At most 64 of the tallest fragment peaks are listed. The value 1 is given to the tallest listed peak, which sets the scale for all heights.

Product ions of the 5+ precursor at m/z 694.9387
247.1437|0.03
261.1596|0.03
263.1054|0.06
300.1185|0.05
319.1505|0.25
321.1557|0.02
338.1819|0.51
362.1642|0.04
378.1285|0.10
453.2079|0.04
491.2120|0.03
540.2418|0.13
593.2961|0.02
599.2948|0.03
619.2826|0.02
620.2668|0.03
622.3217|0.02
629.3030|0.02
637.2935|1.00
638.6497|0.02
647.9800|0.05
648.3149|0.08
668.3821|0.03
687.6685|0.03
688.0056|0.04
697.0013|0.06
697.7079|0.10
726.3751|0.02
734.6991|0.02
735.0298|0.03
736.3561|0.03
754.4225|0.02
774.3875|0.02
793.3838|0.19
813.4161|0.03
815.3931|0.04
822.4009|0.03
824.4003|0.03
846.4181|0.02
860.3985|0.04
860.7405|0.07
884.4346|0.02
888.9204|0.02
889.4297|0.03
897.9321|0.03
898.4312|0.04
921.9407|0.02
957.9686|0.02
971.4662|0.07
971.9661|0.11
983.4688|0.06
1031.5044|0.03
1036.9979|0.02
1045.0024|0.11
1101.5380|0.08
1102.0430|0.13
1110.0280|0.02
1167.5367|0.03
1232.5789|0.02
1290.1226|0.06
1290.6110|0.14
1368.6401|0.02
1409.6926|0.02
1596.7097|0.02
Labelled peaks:
338.1819: y2 +YR
453.2079: y3 +D
540.2418: y4 +S
637.2935: y5 +P
319.1505: y5^2
736.3561: y6 +V
793.3838: y7 +G
247.1437: b2 +VF
362.1642: b3 +D
622.3217: b5 +FL
846.4181: b7 +SH
983.4688: b8 +H
1409.6926: b12
824.4003: b14^2 +HT
897.9321: b15^2 +F
971.4662: b16^2 +F
647.9800: b16^3
1045.0024: b17^2 +F
697.0013: b17^3
1101.5380: b18^2 +L
734.6991: b18^3
1232.5789: b20^2 +FD
1290.1226: b21^2 +D
860.3985: b21^3
321.1557: y2-NH3
619.2826: y5-H2O
620.2668: y5-NH3
815.3931: b14-H2O^2
888.9204: b15-H2O^2
261.1596: int(FL)
300.1185: int(PSD)
378.1285: int(FDD)
491.2120: int(LFDD)
648.3149: b16^3+i
735.0298: b18^3+i
860.7405: b21^3+i
889.4297: b15-H2O^2+i
898.4312: b15^2+i
971.9661: b16^2+i
1102.0430: b18^2+i
Best candidate: VFDFLSHHPESLHTFFFLFDDVGVPSDYR
P(correct): 99%
Also possible: none found
Modifications: none | Share of listed intensity explained: 82% | Bond coverage: 19 of 28 | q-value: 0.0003 | Observed mass: 3469.657 Da | Order taken from the database: V1-F2, F4-L5, S6-H7, P9-L12, H13-T14, F19-D20, Y28-R29

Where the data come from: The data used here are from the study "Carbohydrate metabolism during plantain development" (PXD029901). The origin of the sample is Musa AAB Group. Recorded for this sample: material: fruit pulp; extract: phenol extraction, ammonium acetate precipitation, tryptic digest. Proteins were proteolysed with trypsin. These spectra were measured on Q Exactive.